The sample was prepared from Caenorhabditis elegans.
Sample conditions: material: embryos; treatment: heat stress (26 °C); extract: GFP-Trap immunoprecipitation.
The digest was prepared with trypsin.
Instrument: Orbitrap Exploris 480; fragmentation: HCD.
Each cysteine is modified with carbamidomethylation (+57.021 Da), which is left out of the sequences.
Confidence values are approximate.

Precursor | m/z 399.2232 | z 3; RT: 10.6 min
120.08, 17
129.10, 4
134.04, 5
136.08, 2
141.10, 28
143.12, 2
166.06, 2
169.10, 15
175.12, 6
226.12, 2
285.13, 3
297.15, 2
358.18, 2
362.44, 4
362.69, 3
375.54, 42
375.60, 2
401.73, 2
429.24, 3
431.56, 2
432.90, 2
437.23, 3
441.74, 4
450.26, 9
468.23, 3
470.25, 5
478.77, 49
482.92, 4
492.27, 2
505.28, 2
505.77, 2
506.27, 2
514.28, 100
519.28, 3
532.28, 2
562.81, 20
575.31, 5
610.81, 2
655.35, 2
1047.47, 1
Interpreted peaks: 175.12 is y1, 575.31 is y5, 401.73 is y7++, 450.26 is y8++, 478.77 is y9++, 514.28 is y10++, 562.81 is y11++, 375.54 is y11+++, 169.10 is b2, 297.15 is b4, 441.74 is y8-NH3++, 470.25 is y9-NH3++, 505.28 is y10-H2O++, 505.77 is y10-NH3++, 141.10 is a2, 226.12 is int. PAG
Putative IDs:
1) APAGPARPTTTR	99%
Modified residues: none
Precursor error: +0.7 ppm
Share of listed intensity explained: 79%
Protein's organism: Caenorhabditis elegans
Order not shown by the fragments: A6-R7, P8-T11